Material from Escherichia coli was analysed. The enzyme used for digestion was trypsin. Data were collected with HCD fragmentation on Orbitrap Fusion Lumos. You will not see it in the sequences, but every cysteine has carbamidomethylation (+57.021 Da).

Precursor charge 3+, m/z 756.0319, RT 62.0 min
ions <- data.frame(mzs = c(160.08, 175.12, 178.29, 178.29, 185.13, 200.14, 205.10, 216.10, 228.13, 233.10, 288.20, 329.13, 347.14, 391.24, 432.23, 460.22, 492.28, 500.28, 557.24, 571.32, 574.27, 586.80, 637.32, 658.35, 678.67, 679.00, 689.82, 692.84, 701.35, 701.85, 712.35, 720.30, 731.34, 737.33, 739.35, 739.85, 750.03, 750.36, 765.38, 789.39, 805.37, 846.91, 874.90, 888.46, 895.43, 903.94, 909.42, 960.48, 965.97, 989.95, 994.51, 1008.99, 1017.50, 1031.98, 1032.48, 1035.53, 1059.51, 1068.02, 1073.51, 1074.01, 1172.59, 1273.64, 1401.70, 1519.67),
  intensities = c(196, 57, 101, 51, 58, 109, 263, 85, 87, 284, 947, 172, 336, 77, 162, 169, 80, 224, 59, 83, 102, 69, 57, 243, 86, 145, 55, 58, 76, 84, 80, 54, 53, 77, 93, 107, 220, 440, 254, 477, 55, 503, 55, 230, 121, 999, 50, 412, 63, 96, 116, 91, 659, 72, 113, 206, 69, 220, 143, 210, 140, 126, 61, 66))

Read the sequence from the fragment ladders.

The precursor sits at m/z 756.0319 with charge 3+, so the neutral mass is 2265.074 Da.

The y series is read from the C-terminus and starts from water plus a proton (19.018):
y1 175.12: +156.10 = R
y2 288.20: +113.08 = L/I
y4 500.28: +212.08 = a gap that may be D + P (this step gives no order)
y5 571.32: +71.04 = A
y6 658.35: +87.03 = S
y7 789.39: +131.04 = M
y8 888.46: +99.07 = V
y9 1035.53: +147.07 = F
y10 1172.59: +137.06 = H
y11 1273.64: +101.05 = T
y12 1401.70: +128.06 = Q
Last y -> MH+ (whole peptide): 864.38 = an unread stretch

b ions: N-terminus first, starting mass one proton (1.007):
b2 233.10: +232.09 = a gap that may be M + T (this step gives no order)
b3 347.14: +114.04 = N
b4 460.22: +113.08 = L/I
b5 574.27: +114.05 = N
b6 737.33: +163.06 = Y

Between the cleavages of b 737.33 and y 1401.70, by the precursor mass: 128.06 = Q

Sequence with mass gaps: (232.09 Da)NLNYQQTHFVMSA(212.08 Da)LR. Mass does not tell L from I, so L stands for either.

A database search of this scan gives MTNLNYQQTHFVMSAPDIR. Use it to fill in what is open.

MT accounts for the 232.09 gap (calc. 232.088).
PD accounts for the 212.08 gap (calc. 212.080).
Calculated mass 2265.067 Da; observed 2265.074 Da.

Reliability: 99%
Identified fragments:
- 175.12: y1
- 200.14: internal NL-CO
- 205.10: a2
- 216.10: internal TN
- 228.13: internal NL
- 233.10: b2
- 288.20: y2
- 329.13: b3-H2O
- 347.14: b3
- 432.23: a4
- 460.22: b4
- 500.28: y4
- 557.24: b5-NH3
- 571.32: y5
- 574.27: b5
- 586.80: y10^2
- 637.32: y11^2
- 658.35: y6
- 678.67: y17^3
- 679.00: y17^3 isotope
- 689.82: b11^2
- 692.84: y12-NH3^2
- 701.35: y12^2
- 701.85: y12^2 isotope
- 712.35: y18^3
- 720.30: b6-NH3
- 737.33: b6
- 739.35: b12^2
- 739.85: b12^2 isotope
- 750.03: p-H2O^3
- 750.36: p-NH3^3
- 765.38: y13^2
- 789.39: y7
- 846.91: y14^2
- 874.90: b15-H2O^2
- 888.46: y8
- 895.43: y15-NH3^2
- 903.94: y15^2
- 960.48: y16^2
- 989.95: b17^2
- 1008.99: y17-NH3^2
- 1017.50: y17^2
- 1035.53: y9
- 1059.51: y18-NH3^2
- 1068.02: y18^2
- 1172.59: y10
- 1273.64: y11
- 1401.70: y12